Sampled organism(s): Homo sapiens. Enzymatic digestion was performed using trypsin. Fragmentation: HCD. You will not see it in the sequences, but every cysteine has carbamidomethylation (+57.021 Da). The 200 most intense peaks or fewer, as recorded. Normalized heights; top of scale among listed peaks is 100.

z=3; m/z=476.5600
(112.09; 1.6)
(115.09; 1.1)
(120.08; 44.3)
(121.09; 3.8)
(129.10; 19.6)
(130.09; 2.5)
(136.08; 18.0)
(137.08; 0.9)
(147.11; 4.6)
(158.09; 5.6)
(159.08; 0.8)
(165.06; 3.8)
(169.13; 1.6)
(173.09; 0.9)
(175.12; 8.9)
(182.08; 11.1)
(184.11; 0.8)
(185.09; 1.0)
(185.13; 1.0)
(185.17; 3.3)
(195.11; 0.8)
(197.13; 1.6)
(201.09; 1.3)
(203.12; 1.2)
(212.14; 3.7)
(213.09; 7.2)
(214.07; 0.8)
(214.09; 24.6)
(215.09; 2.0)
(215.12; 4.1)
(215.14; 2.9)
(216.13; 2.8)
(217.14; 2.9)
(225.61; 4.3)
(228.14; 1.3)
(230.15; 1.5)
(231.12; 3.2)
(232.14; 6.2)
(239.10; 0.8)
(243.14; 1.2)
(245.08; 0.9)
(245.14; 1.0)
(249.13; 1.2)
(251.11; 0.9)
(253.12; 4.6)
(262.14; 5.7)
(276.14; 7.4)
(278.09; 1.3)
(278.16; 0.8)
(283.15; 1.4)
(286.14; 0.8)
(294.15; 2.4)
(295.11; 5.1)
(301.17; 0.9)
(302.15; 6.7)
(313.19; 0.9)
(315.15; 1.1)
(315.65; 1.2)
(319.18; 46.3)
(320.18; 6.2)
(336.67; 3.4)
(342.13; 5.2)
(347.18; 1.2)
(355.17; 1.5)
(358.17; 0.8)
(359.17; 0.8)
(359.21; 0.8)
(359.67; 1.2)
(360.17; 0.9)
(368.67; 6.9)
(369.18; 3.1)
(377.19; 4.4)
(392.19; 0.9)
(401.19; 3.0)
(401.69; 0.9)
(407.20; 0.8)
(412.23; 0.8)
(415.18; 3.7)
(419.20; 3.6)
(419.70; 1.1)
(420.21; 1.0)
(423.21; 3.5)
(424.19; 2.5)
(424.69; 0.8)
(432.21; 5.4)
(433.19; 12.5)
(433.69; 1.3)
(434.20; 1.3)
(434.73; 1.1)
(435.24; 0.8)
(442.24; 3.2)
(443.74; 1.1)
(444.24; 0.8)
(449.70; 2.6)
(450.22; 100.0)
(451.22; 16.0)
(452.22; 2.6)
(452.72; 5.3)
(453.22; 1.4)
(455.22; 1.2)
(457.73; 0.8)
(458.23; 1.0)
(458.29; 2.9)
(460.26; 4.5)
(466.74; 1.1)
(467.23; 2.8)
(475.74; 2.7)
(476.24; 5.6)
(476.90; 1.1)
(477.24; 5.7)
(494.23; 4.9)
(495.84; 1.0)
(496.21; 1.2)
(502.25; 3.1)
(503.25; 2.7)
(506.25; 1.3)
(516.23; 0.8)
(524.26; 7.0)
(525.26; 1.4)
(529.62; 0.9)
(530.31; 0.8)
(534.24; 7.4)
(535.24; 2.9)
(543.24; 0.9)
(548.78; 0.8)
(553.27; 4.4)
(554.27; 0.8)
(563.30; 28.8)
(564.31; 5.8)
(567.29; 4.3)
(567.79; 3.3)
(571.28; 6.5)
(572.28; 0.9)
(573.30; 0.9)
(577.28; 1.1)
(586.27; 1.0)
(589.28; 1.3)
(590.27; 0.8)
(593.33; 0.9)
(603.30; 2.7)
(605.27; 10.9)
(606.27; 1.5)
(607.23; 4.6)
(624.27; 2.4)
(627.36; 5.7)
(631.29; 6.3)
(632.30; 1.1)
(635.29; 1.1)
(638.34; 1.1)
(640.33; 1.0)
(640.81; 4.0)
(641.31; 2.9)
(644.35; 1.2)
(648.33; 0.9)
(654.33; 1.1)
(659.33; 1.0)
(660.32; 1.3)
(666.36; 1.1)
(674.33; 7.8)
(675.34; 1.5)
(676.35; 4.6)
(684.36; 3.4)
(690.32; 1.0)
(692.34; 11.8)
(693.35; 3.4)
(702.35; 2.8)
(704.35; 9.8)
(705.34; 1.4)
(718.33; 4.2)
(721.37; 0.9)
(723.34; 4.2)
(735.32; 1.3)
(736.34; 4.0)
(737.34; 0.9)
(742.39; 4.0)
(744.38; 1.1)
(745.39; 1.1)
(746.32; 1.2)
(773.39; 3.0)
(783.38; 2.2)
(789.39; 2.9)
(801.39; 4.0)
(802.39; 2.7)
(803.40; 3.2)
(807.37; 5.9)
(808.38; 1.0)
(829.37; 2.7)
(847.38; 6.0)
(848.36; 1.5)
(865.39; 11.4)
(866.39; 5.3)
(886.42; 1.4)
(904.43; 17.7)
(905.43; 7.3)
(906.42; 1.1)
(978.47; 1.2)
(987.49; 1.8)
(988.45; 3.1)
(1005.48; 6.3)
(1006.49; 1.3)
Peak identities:
175.12: y1 +R
232.14: y2 +G
319.18: y3 +S
450.22: y4 +M
225.61: y4++
563.30: y5 +I
692.34: y6 +E
807.37: y7 +D
904.43: y8 +P
452.72: y8++
1005.48: y9 +T
503.25: y9++
567.29: y10++ +K
640.81: y11++ +M(ox)
295.11: b2 +FM(ox)
423.21: b3 +K
524.26: b4 +T
736.34: b6 +PD
368.67: b6++
865.39: b7 +E
433.19: b7++
978.47: b8 +I
158.09: y1-NH3
215.12: y2-NH3
301.17: y3-H2O
302.15: y3-NH3
432.21: y4-H2O
674.33: y6-H2O
886.42: y8-H2O
988.45: y9-NH3
494.23: y9-H2O++
231.12: b2-CH4SO
359.21: b3-CH4SO
460.26: b4-CH4SO
506.25: b4-H2O
603.30: b5-H2O
718.33: b6-H2O
359.67: b6-H2O++
801.39: b7-CH4SO
847.38: b7-H2O
848.36: b7-NH3
424.19: b7-H2O++
590.27: b10-NH3++
185.09: internal-PD-CO
212.14: internal-KT-H2O
213.09: internal-PD
215.14: internal-EI-CO
217.14: internal-IM-CO
230.15: internal-KT
243.14: internal-EI
245.08: internal-DE
245.14: internal-IM
276.14: internal-M(ox)K
342.13: internal-PDE
358.17: internal-DEI
377.19: internal-M(ox)KT
442.24: internal-KTPD
455.22: internal-PDEI
112.09: imm R-NH3
120.08: imm F
121.09: imm F isotope
320.18: y3 isotope
360.17: b6-H2O++ isotope
369.18: b6++ isotope
424.69: b7-H2O++ isotope
433.69: b7++ isotope
434.20: b7++ 2nd isotope
451.22: y4 isotope
452.22: y4 2nd isotope
453.22: y8++ isotope
525.26: b4 isotope
564.31: y5 isotope
567.79: y10++ isotope
641.31: y11++ isotope
675.34: y6-H2O isotope
693.35: y6 isotope
737.34: b6 isotope
802.39: b7-CH4SO isotope
808.38: y7 isotope
866.39: b7 isotope
905.43: y8 isotope
906.42: y8 2nd isotope
ID: FM(ox)KTPDEIMSGR
Confidence: 90%
Modifications: oxidation on M2; Elemental formula: C60H98N16O20S2; Mass error: -0.2 ppm; From protein: Transcription factor ETV6 (ETV6, P41212); Protein positions: 419-430